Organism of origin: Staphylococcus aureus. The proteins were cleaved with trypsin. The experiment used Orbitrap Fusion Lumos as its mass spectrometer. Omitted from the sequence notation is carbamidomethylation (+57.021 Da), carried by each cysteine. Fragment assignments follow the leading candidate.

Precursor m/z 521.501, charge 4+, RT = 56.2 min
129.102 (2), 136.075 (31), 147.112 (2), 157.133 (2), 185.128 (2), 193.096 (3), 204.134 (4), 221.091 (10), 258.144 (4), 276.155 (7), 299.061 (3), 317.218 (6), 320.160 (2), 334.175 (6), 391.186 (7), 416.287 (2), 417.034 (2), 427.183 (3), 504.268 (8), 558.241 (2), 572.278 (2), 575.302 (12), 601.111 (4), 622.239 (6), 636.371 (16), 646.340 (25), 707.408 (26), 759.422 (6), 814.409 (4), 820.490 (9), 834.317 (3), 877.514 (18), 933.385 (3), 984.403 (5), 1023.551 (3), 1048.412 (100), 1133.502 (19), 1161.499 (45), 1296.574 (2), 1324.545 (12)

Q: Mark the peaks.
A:
147.112: y1 +K
276.155: y2 +E
391.186: y3 +D
504.268: y4 +L
575.302: y5 +A
646.340: y6 +A
759.422: y7 +I
622.239: b5
834.317: b7 +PD
933.385: b8 +V
1048.412: b9 +D
1161.499: b10 +I
129.102: y1-H2O
258.144: y2-H2O
558.241: b5-CH4SO
1133.502: a10
157.133: internal IA-CO
185.128: internal IA
427.183: internal PDVD
136.075: imm. Y

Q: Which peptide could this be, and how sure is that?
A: {"M(+15.99)HEAHPDVDIYIAALDEK": 0.99}
Likely interfering peptide: YGLAGYVIGK (2+, m/z 520.79): y2 204.134, b2 221.091, y3 317.218, b3 334.175, y4 416.287, y6 636.371, y7 707.408, y8 820.490, y9 877.514